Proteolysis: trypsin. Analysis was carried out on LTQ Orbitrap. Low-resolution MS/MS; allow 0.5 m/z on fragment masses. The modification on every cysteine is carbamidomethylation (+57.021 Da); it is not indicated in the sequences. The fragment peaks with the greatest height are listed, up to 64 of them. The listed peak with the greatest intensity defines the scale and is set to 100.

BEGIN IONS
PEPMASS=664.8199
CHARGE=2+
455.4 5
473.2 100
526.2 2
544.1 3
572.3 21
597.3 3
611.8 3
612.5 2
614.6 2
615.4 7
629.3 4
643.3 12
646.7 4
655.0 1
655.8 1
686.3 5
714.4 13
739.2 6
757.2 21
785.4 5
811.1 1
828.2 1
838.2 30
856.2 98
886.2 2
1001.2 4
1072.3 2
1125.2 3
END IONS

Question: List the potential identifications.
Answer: GGAAADTAAAVPGDGK
How sure: almost certain, 99%

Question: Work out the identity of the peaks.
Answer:
y5: 473.2
b7: 544.1
y6: 572.3
b8-18: 597.3
b8: 615.4
y7: 643.3
b9: 686.3
y8: 714.4
b10-18: 739.2
b10: 757.2
y9: 785.4
b11-18: 838.2
b11: 856.2
y11: 1001.2

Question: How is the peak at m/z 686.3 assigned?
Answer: The peak at m/z 686.3 is the ion b9, which here means the first 9 residues (GGAAADTAA), charge 1+.